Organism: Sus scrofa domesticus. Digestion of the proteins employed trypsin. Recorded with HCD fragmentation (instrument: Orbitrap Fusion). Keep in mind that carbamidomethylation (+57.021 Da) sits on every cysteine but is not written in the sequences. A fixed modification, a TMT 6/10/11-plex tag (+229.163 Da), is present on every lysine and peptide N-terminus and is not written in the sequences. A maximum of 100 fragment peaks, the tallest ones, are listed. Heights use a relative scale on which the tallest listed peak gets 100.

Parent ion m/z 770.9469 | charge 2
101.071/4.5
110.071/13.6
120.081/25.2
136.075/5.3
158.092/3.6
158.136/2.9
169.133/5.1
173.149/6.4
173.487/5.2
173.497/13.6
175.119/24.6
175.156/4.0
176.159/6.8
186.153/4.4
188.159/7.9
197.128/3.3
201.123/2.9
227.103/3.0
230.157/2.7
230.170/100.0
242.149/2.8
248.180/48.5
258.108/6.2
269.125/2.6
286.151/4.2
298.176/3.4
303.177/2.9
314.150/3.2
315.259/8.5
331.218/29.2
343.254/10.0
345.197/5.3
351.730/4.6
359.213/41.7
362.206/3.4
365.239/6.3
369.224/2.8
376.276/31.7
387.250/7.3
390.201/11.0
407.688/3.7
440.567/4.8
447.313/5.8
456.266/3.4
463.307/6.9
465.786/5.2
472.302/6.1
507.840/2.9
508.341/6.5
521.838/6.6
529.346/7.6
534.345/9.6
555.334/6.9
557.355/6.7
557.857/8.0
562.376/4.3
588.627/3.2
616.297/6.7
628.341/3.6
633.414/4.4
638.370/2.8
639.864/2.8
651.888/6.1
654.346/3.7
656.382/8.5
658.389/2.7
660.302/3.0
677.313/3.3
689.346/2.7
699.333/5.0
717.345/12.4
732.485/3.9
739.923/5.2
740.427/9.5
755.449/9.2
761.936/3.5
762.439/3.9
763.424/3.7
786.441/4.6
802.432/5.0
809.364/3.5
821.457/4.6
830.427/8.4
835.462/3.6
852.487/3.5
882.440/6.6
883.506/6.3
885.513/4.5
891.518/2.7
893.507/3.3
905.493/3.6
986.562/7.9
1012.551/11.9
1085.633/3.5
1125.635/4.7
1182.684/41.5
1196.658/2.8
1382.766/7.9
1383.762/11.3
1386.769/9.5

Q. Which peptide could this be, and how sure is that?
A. EPVTVQEILQR (99%)

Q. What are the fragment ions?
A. 101.071 Imm-Q; 158.092 y1-NH3+; 175.119 y1+; 230.170 whole tag; 286.151 y2-NH3+; 298.176 PVT internal; 303.177 y2+; 331.218 a1+; 359.213 b1+; 456.266 b2+; 529.346 y4+; 555.334 b3+; 638.370 b4-H2O+; 654.346 PVTVQE internal; 656.382 b4+; 658.389 y5+; 755.449 b5+; 761.936 precursor-H2O++; 762.439 precursor-NH3++; 786.441 y6+; 883.506 b6+; 885.513 y7+; 986.562 y8+; 1012.551 b7+; 1085.633 y9+; 1125.635 b8+; 1182.684 y10+

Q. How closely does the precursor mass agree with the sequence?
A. Compared with the calculated m/z (770.9484), the error amounts to -2.0 ppm.

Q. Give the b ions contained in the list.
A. b1, b2, b3, b4, b5, b6, b7 and b8.

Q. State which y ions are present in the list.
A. y1, y2, y4, y5, y6, y7, y8, y9 and y10.

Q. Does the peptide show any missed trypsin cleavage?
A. No site was missed.